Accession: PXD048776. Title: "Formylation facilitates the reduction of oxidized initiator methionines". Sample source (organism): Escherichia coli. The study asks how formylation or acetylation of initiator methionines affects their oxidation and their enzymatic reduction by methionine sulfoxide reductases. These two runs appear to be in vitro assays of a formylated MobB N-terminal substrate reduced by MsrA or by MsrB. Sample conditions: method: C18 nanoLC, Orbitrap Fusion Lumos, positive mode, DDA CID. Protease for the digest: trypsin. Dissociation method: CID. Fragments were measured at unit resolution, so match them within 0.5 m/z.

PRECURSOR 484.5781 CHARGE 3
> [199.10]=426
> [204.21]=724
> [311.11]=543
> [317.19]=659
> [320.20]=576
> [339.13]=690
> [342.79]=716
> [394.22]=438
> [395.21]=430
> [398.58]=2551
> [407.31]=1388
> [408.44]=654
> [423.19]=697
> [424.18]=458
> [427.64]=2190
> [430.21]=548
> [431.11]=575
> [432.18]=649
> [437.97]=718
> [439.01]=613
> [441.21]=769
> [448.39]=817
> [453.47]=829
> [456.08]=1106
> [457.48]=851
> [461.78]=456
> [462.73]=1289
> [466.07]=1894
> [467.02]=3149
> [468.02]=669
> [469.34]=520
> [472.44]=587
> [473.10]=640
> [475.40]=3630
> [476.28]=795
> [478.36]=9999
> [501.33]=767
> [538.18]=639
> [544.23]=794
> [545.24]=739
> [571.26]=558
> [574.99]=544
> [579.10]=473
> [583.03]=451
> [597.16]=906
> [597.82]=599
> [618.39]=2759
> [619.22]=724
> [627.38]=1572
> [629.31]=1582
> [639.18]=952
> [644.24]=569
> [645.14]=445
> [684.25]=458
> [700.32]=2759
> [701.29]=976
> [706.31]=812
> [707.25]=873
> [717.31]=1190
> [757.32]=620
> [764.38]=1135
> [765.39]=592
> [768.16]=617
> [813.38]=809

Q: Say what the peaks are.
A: 423.19 (y3), 538.18 (y4), 639.18 (y5), 441.21 (y7++), 627.38 (y11++), 199.10 (b2), 571.26 (b6), 813.38 (b8), 407.31 (b8++), 618.39 (y11-H2O++)

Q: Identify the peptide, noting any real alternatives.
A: VVAPGFIETDM[Oxidation]TR - high, 99%

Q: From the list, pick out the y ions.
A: y3, y4, y5, y7 and y11.

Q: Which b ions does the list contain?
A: b2, b6 and b8.

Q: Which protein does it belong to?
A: 3-oxoacyl-[acyl-carrier-protein] reductase FabG (fabG, P0AEK2), residues 178 to 190.